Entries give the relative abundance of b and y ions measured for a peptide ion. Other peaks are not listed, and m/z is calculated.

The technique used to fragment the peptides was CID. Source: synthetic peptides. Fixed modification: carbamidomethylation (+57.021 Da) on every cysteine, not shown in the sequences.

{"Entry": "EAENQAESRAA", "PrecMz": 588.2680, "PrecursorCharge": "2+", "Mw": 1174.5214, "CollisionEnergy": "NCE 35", "m_z": [317.193, 330.130, 404.225, 444.173, 488.228, 508.226, 523.747, 533.268, 543.744, 572.231, 604.305, 643.268, 732.363, 772.311, 846.406, 859.343, 975.449, 1015.444], "abundance": [20, 6, 49, 9, 6, 75, 2, 57, 100, 18, 60, 6, 18, 20, 13, 7, 11, 6], "assignment": ["y3", "b3", "y4", "b4", "y9(2+)", "b9(2+)", "y10(2+)", "y5", "b10(2+)", "b5", "y6", "b6", "y7", "b7", "y8", "b8", "y9", "b9"]}

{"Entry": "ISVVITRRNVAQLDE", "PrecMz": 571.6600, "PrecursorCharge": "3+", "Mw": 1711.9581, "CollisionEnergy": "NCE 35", "m_z": [201.123, 263.087, 376.171, 399.260, 504.230, 520.322, 550.794, 601.318, 605.375, 657.860, 669.404, 674.336, 707.394, 725.946, 756.928, 783.460, 800.444], "abundance": [3, 12, 4, 1, 3, 3, 2, 1, 7, 6, 26, 1, 13, 49, 32, 100, 16], "assignment": ["b2", "y2", "y3", "b4", "y4", "b9(2+)", "y9(2+)", "y10(2+)", "b11(2+)", "y11(2+)", "b12(2+)", "y6", "y12(2+)", "b13(2+)", "y13(2+)", "b14(2+)", "y14(2+)"]}

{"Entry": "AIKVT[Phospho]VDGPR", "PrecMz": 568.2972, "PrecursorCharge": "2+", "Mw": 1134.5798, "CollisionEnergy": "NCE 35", "m_z": [175.119, 185.128, 272.172, 313.223, 329.193, 404.204, 412.292, 432.715, 444.220, 476.237, 481.241, 532.779, 543.289, 593.306, 692.374, 724.303, 807.401, 823.371, 864.423, 951.466, 961.475], "abundance": [7, 4, 6, 8, 99, 2, 33, 4, 45, 100, 4, 17, 43, 5, 13, 22, 48, 28, 3, 12, 4], "assignment": ["y1", "b2", "y2", "b3", "y3", "b7(2+)", "b4", "b8(2+)", "y4", "y8(2+)", "b9(2+)", "y9(2+)", "y5", "b5", "b6", "y6", "b7", "y7", "b8", "y8", "b9"]}

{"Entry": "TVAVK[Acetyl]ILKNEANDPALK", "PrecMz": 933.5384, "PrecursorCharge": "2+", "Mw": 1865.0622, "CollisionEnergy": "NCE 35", "m_z": [331.234, 371.229, 428.287, 429.222, 505.324, 541.334, 543.314, 569.845, 605.364, 606.833, 654.419, 657.357, 663.375, 719.899, 728.394, 748.428, 767.503, 768.425, 797.962, 803.944, 833.480, 857.436, 860.486, 883.015, 895.598, 971.479, 1009.640, 1099.574, 1138.683, 1209.720, 1212.658, 1323.763, 1325.742, 1438.790, 1495.848, 1606.880, 1719.964], "abundance": [2, 4, 81, 15, 2, 3, 7, 2, 1, 1, 9, 7, 1, 5, 11, 9, 8, 9, 10, 5, 17, 9, 3, 3, 5, 28, 5, 20, 10, 8, 23, 7, 21, 100, 6, 3, 3], "assignment": ["y3", "b4", "y4", "y8(2+)", "b9(2+)", "b5", "y5", "b10(2+)", "b11(2+)", "y11(2+)", "b6", "y6", "y12(2+)", "b13(2+)", "y7", "y13(2+)", "b7", "b14(2+)", "y14(2+)", "b15(2+)", "y15(2+)", "y8", "b16(2+)", "y16(2+)", "b8", "y9", "b9", "y10", "b10", "b11", "y11", "b12", "y12", "b13", "y13", "b15", "b16"]}

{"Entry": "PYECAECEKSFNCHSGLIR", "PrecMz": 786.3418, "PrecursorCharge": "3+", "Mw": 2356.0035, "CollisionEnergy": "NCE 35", "m_z": [261.123, 341.703, 390.166, 401.287, 421.719, 458.309, 478.740, 545.341, 550.197, 552.274, 595.790, 621.234, 627.742, 659.838, 682.399, 701.276, 724.359, 750.276, 758.298, 804.375, 838.313, 842.430, 868.896, 904.414, 906.842, 910.307, 950.358, 956.473, 978.869, 984.430, 1035.411, 1039.350, 1048.951, 1091.953, 1103.542, 1130.483, 1167.445, 1190.573, 1254.477, 1318.668, 1401.545, 1447.711, 1515.588], "abundance": [7, 1, 11, 2, 3, 7, 4, 13, 5, 3, 12, 5, 3, 12, 11, 6, 9, 11, 6, 16, 2, 9, 23, 27, 9, 2, 4, 12, 1, 61, 4, 6, 100, 5, 7, 29, 3, 11, 2, 2, 2, 1, 1], "assignment": ["b2", "y6(2+)", "b3", "y3", "y7(2+)", "y4", "y8(2+)", "y5", "b4", "y9(2+)", "y10(2+)", "b5", "b10(2+)", "y11(2+)", "y6", "b11(2+)", "y12(2+)", "b6", "b12(2+)", "y13(2+)", "b13(2+)", "y7", "y14(2+)", "y15(2+)", "b14(2+)", "b7", "b15(2+)", "y8", "b16(2+)", "y16(2+)", "b17(2+)", "b8", "y17(2+)", "b18(2+)", "y9", "y18(2+)", "b9", "y10", "b10", "y11", "b11", "y12", "b12"]}

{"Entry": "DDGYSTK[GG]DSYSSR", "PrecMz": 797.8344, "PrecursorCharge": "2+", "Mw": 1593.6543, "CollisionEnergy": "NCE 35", "m_z": [262.151, 288.083, 349.183, 441.185, 451.146, 478.725, 512.246, 529.249, 538.178, 572.765, 599.278, 639.226, 654.297, 682.807, 714.305, 740.321, 881.364, 956.443, 996.391, 1057.491, 1083.422, 1144.523, 1246.486, 1307.586, 1333.518, 1420.550], "abundance": [3, 15, 28, 2, 16, 6, 16, 11, 8, 31, 59, 1, 19, 95, 79, 34, 15, 35, 28, 51, 3, 100, 16, 2, 1, 5], "assignment": ["y2", "b3", "y3", "b7(2+)", "b4", "y7(2+)", "y4", "y8(2+)", "b5", "y9(2+)", "y5", "b6", "y10(2+)", "y11(2+)", "y6", "y12(2+)", "b7", "y7", "b8", "y8", "b9", "y9", "b10", "y10", "b11", "b12"]}

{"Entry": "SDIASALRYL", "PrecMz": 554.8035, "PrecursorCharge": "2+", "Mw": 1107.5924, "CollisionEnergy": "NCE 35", "m_z": [203.066, 295.165, 316.150, 318.197, 387.187, 397.232, 407.725, 451.266, 453.774, 474.219, 489.256, 511.287, 545.257, 564.350, 635.388, 658.341, 722.420, 793.457, 814.442, 906.541, 977.505], "abundance": [1, 29, 8, 1, 7, 9, 7, 24, 10, 9, 52, 11, 100, 20, 12, 12, 24, 16, 35, 2, 12], "assignment": ["b2", "y2", "b3", "y5(2+)", "b4", "y7(2+)", "b8(2+)", "y3", "y8(2+)", "b5", "b9(2+)", "y9(2+)", "b6", "y4", "y5", "b7", "y6", "y7", "b8", "y8", "b9"]}

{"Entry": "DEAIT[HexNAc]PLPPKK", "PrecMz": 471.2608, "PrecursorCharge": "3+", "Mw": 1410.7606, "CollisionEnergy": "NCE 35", "m_z": [138.108, 186.634, 245.077, 316.114, 340.229, 372.261, 429.198, 492.292, 548.834, 584.353, 679.450], "abundance": [6, 2, 33, 9, 2, 19, 7, 10, 20, 100, 4], "assignment": ["y2(2+)", "y3(2+)", "b2", "b3", "y6(2+)", "y3", "b4", "y7(2+)", "y8(2+)", "y9(2+)", "y6"]}

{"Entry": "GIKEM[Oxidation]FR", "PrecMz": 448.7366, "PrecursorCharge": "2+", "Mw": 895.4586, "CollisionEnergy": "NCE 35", "m_z": [171.113, 175.119, 299.208, 322.187, 363.684, 420.226, 428.250, 469.223, 575.286, 598.265, 722.354, 726.360], "abundance": [3, 2, 2, 4, 100, 4, 6, 12, 1, 56, 2, 29], "assignment": ["b2", "y1", "b3", "y2", "y5(2+)", "y6(2+)", "b4", "y3", "b5", "y4", "b6", "y5"]}

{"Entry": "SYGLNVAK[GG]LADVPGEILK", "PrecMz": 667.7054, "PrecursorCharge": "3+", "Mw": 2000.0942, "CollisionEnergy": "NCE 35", "m_z": [251.103, 308.124, 328.703, 373.281, 378.237, 421.208, 435.750, 471.269, 474.251, 502.324, 527.811, 530.793, 535.251, 559.345, 566.311, 623.825, 634.320, 648.880, 656.398, 673.359, 684.398, 705.357, 721.886, 733.932, 750.396, 755.466, 790.954, 814.918, 847.496, 870.493, 871.460, 876.007, 928.002, 941.530, 947.495, 957.538, 1054.614, 1060.579, 1246.643, 1345.711], "abundance": [6, 5, 7, 2, 4, 6, 1, 2, 2, 4, 3, 36, 2, 6, 27, 32, 20, 23, 93, 1, 12, 5, 2, 6, 2, 13, 16, 3, 4, 54, 29, 100, 3, 14, 7, 1, 3, 16, 2, 2], "assignment": ["b2", "b3", "y6(2+)", "y3", "y7(2+)", "b4", "y8(2+)", "y9(2+)", "b8(2+)", "y4", "y10(2+)", "b9(2+)", "b5", "y5", "b10(2+)", "b11(2+)", "b6", "y11(2+)", "y6", "b12(2+)", "y12(2+)", "b7", "b13(2+)", "y13(2+)", "b14(2+)", "y7", "y14(2+)", "b15(2+)", "y15(2+)", "y8", "b16(2+)", "y16(2+)", "b17(2+)", "y9", "b8", "y17(2+)", "y10", "b9", "b11", "b12"]}

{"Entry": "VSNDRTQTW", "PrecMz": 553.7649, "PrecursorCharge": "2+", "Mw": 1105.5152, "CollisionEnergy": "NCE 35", "m_z": [187.108, 205.097, 306.145, 416.178, 434.203, 451.720, 460.715, 504.231, 535.251, 572.279, 673.326, 691.352, 801.385, 806.379, 902.433, 920.422, 1007.454], "abundance": [7, 40, 62, 11, 16, 31, 11, 13, 24, 16, 16, 9, 87, 9, 100, 27, 7], "assignment": ["b2", "y1", "y2", "b4", "y3", "b8(2+)", "y7(2+)", "y8(2+)", "y4", "b5", "b6", "y5", "b7", "y6", "b8", "y7", "y8"]}